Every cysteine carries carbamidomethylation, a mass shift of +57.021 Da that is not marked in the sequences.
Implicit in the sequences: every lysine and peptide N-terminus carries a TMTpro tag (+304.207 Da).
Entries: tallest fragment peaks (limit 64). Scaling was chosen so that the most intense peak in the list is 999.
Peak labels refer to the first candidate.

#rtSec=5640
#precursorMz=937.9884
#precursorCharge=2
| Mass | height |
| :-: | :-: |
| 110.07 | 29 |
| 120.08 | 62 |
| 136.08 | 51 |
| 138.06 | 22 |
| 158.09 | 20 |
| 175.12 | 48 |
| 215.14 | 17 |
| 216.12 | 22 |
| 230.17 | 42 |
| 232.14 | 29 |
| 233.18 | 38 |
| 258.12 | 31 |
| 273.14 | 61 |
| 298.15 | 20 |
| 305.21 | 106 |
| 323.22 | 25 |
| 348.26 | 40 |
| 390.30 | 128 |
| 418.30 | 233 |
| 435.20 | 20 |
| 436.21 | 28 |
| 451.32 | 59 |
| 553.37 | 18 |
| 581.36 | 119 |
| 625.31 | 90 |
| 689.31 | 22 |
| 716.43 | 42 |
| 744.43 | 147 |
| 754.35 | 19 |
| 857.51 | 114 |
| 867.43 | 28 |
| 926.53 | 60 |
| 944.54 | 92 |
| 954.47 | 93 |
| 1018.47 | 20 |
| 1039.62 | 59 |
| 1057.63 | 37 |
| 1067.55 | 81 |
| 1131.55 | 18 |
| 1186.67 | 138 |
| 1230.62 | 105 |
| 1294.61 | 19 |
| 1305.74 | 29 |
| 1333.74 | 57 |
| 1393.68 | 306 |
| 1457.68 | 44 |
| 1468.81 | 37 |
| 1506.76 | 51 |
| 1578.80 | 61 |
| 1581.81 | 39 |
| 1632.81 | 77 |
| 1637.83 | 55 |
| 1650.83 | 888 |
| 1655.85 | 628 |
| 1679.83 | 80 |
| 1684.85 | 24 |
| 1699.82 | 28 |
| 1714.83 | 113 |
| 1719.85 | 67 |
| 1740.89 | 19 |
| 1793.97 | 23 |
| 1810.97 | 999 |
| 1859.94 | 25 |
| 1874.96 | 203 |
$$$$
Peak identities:
175.12	y1
232.14	y2
689.31	y5
1018.47	y8
1131.55	y9
1294.61	y10
1457.68	y11
418.30	b1
581.36	b2
744.43	b3
857.51	b4
944.54	b5
1057.63	b6
1186.67	b7
1333.74	b8
158.09	y1-NH3
625.31	y5-CH4SO
754.35	y6-CH4SO
867.43	y7-CH4SO
954.47	y8-CH4SO
1067.55	y9-CH4SO
1230.62	y10-CH4SO
1393.68	y11-CH4SO
926.53	b5-H2O
1039.62	b6-H2O
390.30	a1
553.37	a2
716.43	a3
1305.74	a8
1874.96	prec
120.08	F immonium
136.08	Y immonium
305.21	intact tag
Assignment: IYYLSLEFYM[+15.9949]GR (confident, 99%)
Elemental formula: C83[13C]7H132N16[15N]2O23S; Calculated mass: 1873.9609 Da; Explained intensity: 42%; Bonds covered: 10 of 11; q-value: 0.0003; Measured neutral mass: 1873.962 Da; Stretches of unproven order: Y9-M10

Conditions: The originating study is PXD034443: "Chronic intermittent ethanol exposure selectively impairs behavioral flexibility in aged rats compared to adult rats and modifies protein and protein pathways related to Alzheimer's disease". The sample comes from Rattus norvegicus. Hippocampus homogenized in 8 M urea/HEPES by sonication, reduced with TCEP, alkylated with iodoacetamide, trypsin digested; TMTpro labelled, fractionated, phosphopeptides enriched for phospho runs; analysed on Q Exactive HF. Sample conditions: material: hippocampus; time: young adult (8 weeks old at start); tmt mix: ethanol gavage and water gavage rats; fraction: 19. The proteins had been digested by trypsin. What were the spectra measured on? Q Exactive HF.